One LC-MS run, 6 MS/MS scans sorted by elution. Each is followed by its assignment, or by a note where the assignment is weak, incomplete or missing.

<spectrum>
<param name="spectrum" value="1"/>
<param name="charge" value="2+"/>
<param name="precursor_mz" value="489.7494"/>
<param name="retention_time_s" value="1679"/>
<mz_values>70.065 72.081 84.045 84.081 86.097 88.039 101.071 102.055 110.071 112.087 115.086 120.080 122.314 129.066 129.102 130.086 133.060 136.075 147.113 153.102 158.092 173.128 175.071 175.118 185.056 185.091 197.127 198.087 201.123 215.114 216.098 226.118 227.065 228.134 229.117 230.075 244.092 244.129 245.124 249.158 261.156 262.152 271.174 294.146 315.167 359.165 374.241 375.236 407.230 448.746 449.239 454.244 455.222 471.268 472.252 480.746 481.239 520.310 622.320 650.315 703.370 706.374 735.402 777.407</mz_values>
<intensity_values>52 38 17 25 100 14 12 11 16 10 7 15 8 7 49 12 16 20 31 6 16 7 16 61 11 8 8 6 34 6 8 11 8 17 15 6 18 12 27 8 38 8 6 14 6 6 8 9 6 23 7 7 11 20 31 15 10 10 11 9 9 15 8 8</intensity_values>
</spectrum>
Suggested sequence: QSLDQLM(ox)K, 0.99
Species: Bos taurus
Interpreted peaks: 84.05 (imm Q-17); 84.08 (imm K-17); 86.10 (imm L/I); 88.04 (imm D); 101.07 (a1); 129.10 (y1-18); 130.09 (y1-17); 147.11 (y1); 198.09 (b2-18); 216.10 (b2); 294.15 (y2); 407.23 (y3); 480.75 (prec-18^2); 481.24 (prec-17^2); 650.32 (y5)

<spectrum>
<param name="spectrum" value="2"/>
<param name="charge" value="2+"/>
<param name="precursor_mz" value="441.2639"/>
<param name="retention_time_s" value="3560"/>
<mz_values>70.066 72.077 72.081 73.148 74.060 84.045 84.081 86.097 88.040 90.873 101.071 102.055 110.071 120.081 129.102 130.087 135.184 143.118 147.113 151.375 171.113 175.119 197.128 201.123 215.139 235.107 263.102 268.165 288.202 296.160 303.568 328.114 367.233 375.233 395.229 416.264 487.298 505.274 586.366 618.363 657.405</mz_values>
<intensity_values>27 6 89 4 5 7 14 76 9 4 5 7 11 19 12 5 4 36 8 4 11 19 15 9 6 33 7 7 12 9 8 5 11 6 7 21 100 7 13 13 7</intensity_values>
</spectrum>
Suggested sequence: (pyro)-QLAVAQLR, 0.99
Species: Bos taurus
Interpreted peaks: 72.08 (imm V); 84.05 (a1); 86.10 (imm L/I); 101.07 (imm Q); 143.12 (AV-28 internal); 171.11 (AV internal); 175.12 (y1); 197.13 (a2); 268.17 (a3); 288.20 (y2); 296.16 (b3); 367.23 (a4); 395.23 (b4); 416.26 (y3); 487.30 (y4); 586.37 (y5); 657.41 (y6)

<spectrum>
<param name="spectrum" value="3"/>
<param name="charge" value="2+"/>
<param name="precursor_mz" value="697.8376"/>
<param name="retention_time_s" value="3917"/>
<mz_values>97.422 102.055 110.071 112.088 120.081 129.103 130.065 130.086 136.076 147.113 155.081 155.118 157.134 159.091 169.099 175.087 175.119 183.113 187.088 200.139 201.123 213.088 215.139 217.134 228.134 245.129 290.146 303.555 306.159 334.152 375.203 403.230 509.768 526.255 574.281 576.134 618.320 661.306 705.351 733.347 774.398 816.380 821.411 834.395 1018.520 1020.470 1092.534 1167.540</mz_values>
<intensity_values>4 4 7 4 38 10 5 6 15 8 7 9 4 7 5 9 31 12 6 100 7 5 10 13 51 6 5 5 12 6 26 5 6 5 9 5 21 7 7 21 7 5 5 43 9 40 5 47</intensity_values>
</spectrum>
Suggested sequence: NIFWTDSQLDR, 0.99
Species: Bos taurus
Interpreted peaks: 112.09 (imm R-17); 120.08 (imm F); 159.09 (imm W); 175.12 (y1); 200.14 (a2); 228.13 (b2); 290.15 (y2); 306.16 (FW-28 internal); 334.15 (FW internal); 375.20 (b3); 403.23 (y3); 618.32 (y5); 733.35 (y6); 816.38 (y7-18); 834.40 (y7); 1020.47 (y8); 1167.54 (y9)

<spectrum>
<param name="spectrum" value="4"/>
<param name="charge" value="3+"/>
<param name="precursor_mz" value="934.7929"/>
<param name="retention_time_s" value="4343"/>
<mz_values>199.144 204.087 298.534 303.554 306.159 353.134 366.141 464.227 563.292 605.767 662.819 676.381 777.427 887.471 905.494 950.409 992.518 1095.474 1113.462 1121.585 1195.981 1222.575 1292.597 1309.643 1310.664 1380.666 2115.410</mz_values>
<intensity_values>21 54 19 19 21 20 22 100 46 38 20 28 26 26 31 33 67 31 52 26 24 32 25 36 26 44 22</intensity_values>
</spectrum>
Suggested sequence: VVTSTDM(ox)AEYPLVASTESQTLVGTMR, 0.90
Species: Bos taurus
Interpreted peaks: 199.14 (b2); 306.16 (y2); 464.23 (y4); 563.29 (y5); 676.38 (y6); 777.43 (y7); 887.47 (y8-18); 905.49 (y8); 950.41 (b9); 992.52 (y9); 1095.47 (b10-18); 1113.46 (b10); 1292.60 (y12-17); 1309.64 (y12); 1380.67 (y13)

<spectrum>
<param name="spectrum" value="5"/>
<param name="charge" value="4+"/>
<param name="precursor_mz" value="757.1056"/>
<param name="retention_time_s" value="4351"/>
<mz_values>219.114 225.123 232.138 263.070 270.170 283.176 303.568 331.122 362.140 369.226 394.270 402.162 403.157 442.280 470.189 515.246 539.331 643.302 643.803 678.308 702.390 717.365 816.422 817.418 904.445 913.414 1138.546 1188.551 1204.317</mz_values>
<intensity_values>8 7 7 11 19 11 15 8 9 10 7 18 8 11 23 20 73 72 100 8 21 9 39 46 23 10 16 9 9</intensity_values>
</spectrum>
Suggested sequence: SGDAAIVDMVPGKPM(ox)C(pam)VESFSDYPPLGR, 0.45; SGDAAIVDM(ox)VPGKPMC(pam)VESFSDYPPLGR, 0.45
The peaks do not settle the modification site.
Interpreted peaks (best match): 232.14 (y2); 270.17 (y5^2); 283.18 (PGK internal); 331.12 (b4); 402.16 (b5); 442.28 (y4); 515.25 (b6); 539.33 (y5); 702.39 (y6); 817.42 (y7); 904.45 (y8); 1138.55 (y10)

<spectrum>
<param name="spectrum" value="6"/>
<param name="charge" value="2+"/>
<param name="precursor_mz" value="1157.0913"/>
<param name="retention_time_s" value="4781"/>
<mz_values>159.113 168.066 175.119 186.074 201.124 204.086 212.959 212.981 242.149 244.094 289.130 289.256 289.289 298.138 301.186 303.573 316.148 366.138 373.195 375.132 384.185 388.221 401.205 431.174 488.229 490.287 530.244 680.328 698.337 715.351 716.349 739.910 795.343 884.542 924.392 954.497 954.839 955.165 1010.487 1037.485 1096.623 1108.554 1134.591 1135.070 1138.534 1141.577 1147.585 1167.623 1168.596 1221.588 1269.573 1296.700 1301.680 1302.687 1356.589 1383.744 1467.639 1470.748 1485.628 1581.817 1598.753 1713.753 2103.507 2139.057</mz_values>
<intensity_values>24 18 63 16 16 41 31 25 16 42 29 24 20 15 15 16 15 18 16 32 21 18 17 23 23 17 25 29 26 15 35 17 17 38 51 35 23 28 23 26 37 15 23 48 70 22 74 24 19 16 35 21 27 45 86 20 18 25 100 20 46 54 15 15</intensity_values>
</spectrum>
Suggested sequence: DQMLQVQSSAEPDPLLATLEK, 0.90
Species: Bos taurus
Interpreted peaks: 244.09 (b2); 375.13 (b3); 490.29 (y4); 715.35 (b6); 884.54 (y8); 1096.62 (y10); 1296.70 (y12); 1383.74 (y13); 1470.75 (y14); 1581.82 (y15-17)

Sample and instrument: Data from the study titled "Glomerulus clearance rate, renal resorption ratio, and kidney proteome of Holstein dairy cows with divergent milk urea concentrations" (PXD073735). Sample species: Bos taurus. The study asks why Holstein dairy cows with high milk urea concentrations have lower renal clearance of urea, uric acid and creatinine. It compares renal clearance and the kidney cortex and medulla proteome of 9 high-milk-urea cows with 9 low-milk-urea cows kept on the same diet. Sample conditions: strain: German Holstein; material: kidney cortex and medulla; medium: total mixed ration, 15% crude protein. Proteolytic enzyme: trypsin. Instrument: Q Exactive HF.